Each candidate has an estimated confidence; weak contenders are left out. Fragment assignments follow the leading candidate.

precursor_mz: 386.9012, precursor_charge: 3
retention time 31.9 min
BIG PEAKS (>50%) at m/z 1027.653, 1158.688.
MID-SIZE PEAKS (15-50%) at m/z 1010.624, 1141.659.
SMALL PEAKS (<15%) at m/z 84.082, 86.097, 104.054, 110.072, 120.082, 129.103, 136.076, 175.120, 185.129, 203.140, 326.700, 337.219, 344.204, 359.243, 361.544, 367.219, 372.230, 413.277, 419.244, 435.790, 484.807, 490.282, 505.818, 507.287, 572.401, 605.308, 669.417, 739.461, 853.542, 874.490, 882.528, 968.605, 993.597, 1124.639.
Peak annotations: 419.244: y3 +IRM, 490.282: y4 +A, 605.308: y5 +D, 874.490: y7 +IR, 344.204: y8³⁺ +R, 669.417: b5, 853.542: b7 +AI, 507.287: y8-NH3²⁺, 326.700: b5-NH3²⁺, 1158.688: precursor, 84.082: immonium K-NH3, 86.097: immonium L/I, 104.054: immonium M
Interpretation: KRIRDAIRM
Confidence: probable
Calculated mass: 1157.6815 Da | Cleavages seen: 6 of 8 | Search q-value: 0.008 | Protein match: Acetoacetyl-CoA synthetase (AACS, Q86V21) | Taxon: Homo sapiens | Precursor neutral mass: 1157.682 Da

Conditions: The sample derives from Homo sapiens. The sample: extract: MHC class I immunoprecipitated peptides. The analysis was done without digesting the sample with a protease. Analysis was carried out on orbitrap.